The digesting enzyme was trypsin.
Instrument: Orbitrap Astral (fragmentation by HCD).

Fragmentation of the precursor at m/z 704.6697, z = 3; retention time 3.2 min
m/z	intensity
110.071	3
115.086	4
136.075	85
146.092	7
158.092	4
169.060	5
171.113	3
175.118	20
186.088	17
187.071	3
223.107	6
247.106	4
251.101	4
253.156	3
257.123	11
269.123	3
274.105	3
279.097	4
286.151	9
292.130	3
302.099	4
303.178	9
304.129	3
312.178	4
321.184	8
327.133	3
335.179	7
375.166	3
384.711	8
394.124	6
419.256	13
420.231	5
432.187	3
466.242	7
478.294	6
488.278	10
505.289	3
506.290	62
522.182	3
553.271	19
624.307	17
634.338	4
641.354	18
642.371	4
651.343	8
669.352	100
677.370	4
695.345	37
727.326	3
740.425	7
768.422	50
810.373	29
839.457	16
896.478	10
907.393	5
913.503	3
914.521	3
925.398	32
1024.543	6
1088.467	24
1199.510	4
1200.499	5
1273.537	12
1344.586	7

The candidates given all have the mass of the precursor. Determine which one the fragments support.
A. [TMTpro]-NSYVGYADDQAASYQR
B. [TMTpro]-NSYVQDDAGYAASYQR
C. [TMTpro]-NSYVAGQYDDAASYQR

C: [TMTpro]-NSYVAGQYDDAASYQR. Count of matched b and y ions: 11 for A, 12 for B and 18 for C.

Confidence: very high, 99%
Annotation:
ion	m/z
y(1)	175.118
y(2)	303.178
y(3)	466.242
y(4)	553.271
y(5)	624.307
y(6)	695.345
y(7)	810.373
y(8)	925.398
y(9)	1088.467
y(11)	1273.537
y(12)	1344.586
b(1)	419.256
b(2)	506.290
b(3)	669.352
b(4)	768.422
b(5)	839.457
b(6)	896.478
b(7)	1024.543
y(1)-NH3	158.092
y(2)-NH3	286.151
y(8)-H2O	907.393
y(10)-NH3	1199.510
b(2)-H2O	488.278
b(3)-H2O	651.343
a(2)	478.294
a(3)	641.354
a(4)	740.425
int(VA)	171.113
int(GQ)	186.088
int(DA)	187.071
int(SY-CO)	223.107
int(SY)	251.101
int(AGQ)	257.123
int(YD)	279.097
int(QY)	292.130
int(DDA)	302.099
int(YDD)	394.124
int(QYDD)	522.182
immonium Y	136.075